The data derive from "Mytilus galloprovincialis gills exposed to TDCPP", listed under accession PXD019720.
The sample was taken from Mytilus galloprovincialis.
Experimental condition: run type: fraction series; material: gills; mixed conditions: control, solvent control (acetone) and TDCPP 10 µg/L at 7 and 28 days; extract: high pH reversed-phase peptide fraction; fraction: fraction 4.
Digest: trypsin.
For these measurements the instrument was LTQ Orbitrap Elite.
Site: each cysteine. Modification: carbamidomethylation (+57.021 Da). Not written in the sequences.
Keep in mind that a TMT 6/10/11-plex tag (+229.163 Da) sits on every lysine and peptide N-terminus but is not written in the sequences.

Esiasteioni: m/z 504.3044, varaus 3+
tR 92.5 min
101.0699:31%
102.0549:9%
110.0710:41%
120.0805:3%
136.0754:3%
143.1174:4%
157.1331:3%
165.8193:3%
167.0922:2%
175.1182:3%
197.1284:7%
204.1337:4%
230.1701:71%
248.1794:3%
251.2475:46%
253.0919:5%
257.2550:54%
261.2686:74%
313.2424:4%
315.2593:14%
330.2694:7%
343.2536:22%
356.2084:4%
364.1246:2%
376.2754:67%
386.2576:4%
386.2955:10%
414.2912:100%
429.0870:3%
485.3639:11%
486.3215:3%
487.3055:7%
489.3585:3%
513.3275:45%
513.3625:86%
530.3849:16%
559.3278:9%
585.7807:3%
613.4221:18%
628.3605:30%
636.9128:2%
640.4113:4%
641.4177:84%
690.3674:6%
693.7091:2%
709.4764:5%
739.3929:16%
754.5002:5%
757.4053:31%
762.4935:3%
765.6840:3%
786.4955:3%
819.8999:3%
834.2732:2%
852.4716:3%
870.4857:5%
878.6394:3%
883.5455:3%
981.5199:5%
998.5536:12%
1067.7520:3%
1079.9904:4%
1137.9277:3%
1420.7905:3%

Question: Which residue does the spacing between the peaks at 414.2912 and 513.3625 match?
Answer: The two peaks differ by 99.0713; this matches valine (V), residue mass 99.0684.

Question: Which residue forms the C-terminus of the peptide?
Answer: It is lysine (K).

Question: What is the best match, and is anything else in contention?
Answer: IAVQIEDHK (confident)

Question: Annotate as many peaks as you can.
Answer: 414.29 -> b2; 513.36 -> b3; 641.42 -> b4; 230.17 -> whole tag; 376.28 -> y1; 110.07 -> immonium H; 757.41 -> y4; 101.07 -> immonium Q; 628.36 -> y3; 343.25 -> b1; 613.42 -> a4; 739.39 -> y4-H2O; 315.26 -> a1; 485.36 -> a3; 386.30 -> a2; 102.05 -> immonium E; 754.50 -> b5; 870.49 -> y5; 981.52 -> y6-NH3; 253.09 -> int(DH); 883.55 -> b6; 852.47 -> y5-H2O